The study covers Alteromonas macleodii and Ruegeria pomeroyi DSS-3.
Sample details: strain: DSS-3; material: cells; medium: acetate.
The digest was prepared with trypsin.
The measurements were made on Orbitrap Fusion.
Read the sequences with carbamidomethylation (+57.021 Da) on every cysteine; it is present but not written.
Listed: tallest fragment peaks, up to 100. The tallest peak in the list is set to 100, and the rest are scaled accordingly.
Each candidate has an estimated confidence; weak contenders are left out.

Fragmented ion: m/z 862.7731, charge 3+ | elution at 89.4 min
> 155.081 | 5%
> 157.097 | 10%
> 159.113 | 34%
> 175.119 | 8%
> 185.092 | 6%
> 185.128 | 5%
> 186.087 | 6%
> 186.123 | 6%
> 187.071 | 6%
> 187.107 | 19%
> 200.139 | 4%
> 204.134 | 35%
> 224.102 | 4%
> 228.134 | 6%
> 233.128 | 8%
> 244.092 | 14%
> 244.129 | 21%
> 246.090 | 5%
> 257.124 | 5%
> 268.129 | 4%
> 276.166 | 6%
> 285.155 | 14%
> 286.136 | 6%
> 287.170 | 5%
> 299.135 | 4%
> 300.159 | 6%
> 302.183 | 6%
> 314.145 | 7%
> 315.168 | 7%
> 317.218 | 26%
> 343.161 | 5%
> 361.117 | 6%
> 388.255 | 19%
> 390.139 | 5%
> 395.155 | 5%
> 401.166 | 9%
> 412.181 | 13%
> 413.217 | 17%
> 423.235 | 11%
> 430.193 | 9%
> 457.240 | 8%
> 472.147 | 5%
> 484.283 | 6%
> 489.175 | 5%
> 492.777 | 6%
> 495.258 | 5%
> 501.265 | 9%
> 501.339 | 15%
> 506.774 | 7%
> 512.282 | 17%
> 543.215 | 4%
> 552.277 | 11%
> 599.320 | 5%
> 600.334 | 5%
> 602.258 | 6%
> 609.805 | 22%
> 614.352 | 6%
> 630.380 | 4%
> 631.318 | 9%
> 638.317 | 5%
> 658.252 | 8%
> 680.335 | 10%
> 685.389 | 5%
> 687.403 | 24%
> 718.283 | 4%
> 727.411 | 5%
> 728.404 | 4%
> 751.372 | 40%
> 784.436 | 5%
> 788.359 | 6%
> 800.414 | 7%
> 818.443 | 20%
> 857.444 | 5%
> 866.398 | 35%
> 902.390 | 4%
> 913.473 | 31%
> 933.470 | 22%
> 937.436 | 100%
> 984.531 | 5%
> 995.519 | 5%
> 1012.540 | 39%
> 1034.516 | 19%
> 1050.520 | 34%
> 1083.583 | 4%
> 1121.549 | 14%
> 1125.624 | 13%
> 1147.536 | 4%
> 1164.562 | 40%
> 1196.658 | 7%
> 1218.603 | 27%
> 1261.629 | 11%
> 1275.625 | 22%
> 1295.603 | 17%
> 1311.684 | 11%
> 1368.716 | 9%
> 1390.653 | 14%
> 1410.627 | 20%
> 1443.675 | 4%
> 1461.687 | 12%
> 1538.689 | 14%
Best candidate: VGQQVSKGEVIADGPSTDMGELALGK, high, 99%
Mods: none
Calculated monoisotopic mass: 2585.3007 Da
Precursor mass error: -1.2 ppm
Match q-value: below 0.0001
From protein: DNA-directed RNA polymerase subunit beta (rpoB, Q5LMQ5)
Protein positions: 792-817
Neutral mass: 2585.297 Da
Fragment matches:
* 155.081 = internal GP
* 157.097 = b2
* 159.113 = y3^2
* 185.092 = internal PS
* 185.128 = internal IA
* 186.087 = internal GQ
* 186.123 = y2-H2O
* 187.071 = internal GE
* 187.107 = y2-NH3
* 200.139 = internal QV-CO
* 204.134 = y2
* 228.134 = internal QV
* 244.092 = internal ADG
* 257.124 = internal QQ
* 268.129 = b3-NH3
* 285.155 = b3
* 314.145 = internal GQQ
* 317.218 = y3
* 343.161 = internal GPST
* 388.255 = y4
* 401.166 = internal PSTD
* 413.217 = b4
* 457.240 = b9^2
* 495.258 = b5-NH3
* 501.339 = y5
* 506.774 = b10^2
* 512.282 = b5
* 552.277 = y11-H2O^2
* 599.320 = b6
* 609.805 = y12^2
* 630.380 = y6
* 638.317 = y13^2
* 687.403 = y7
* 727.411 = b7
* 784.436 = b8
* 818.443 = y8
* 913.473 = b9
* 933.470 = y9
* 995.519 = b10-NH3
* 1012.540 = b10
* 1034.516 = y10
* 1121.549 = y11
* 1125.624 = b11
* 1196.658 = b12
* 1218.603 = y12
* 1275.625 = y13
* 1311.684 = b13
* 1368.716 = b14
* 1390.653 = y14
* 1443.675 = y15-H2O
* 1461.687 = y15
Looks chimeric with: SVGADMNIADAQEFTR, 2+, precursor 862.90. Ions: y1 175.119, b3 244.129, y2 276.166, b4 315.168, y3 423.235, b5 430.193, y5 680.335, y6 751.372, b8 788.359, y7 866.398, y8 937.436, y9 1050.520, y10 1164.562, y11 1295.603, y12 1410.627, y14 1538.689